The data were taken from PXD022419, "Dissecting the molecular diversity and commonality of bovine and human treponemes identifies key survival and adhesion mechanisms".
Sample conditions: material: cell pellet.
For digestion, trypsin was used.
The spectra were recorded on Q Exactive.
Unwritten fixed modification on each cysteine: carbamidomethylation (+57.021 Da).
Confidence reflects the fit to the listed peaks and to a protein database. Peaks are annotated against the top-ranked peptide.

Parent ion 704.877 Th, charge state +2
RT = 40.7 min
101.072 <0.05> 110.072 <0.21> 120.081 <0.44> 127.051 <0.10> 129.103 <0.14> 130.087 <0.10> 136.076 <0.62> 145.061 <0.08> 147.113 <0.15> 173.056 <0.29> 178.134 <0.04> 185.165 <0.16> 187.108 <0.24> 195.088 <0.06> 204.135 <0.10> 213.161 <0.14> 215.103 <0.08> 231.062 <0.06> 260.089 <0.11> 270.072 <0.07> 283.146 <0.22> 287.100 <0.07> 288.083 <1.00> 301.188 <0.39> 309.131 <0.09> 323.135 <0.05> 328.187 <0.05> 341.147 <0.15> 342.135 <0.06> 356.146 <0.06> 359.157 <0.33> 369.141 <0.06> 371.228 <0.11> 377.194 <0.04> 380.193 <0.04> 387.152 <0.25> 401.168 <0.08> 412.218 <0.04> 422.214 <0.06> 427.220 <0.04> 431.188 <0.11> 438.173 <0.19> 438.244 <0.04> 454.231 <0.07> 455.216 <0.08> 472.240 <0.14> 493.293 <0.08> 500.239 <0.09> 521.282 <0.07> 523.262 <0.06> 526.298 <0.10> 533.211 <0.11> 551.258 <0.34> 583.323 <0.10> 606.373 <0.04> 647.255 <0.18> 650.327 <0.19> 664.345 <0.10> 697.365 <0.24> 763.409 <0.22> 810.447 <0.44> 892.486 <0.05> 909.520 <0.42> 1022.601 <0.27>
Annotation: 110.072 = imm(H) | 129.103 = y1-18 | 130.087 = y1-17 | 145.061 = a2 | 147.113 = y1 | 173.056 = b2 | 185.165 = internal VL-28 | 187.108 = internal DV-28 | 195.088 = internal GH | 213.161 = internal VL | 215.103 = internal DV | 231.062 = internal DD | 260.089 = a3 | 270.072 = b3-18 | 288.083 = b3 | 309.131 = internal NGH | 328.187 = internal DVL | 359.157 = a4 | 369.141 = b4-18 | 371.228 = y3-18 | 380.193 = internal HEI | 387.152 = b4 | 422.214 = internal INGH | 438.173 = internal NGHE | 472.240 = a5 | 500.239 = b5 | 526.298 = y4 | 583.323 = y5 | 697.365 = y6 | 810.447 = y7 | 892.486 = y8-17 | 909.520 = y8 | 1022.601 = y9
Top hit: GDDVLVINGHEIK
Probability correct: 99%
Also possible: -
Modifications: none; Protein: Glyceraldehyde-3-phosphate dehydrogenase (HMPREF9195_01187, A0AA87NQA6); Observed mass: 1407.739 Da; Order not fixed by the main ion series: G1-D2, H10-I12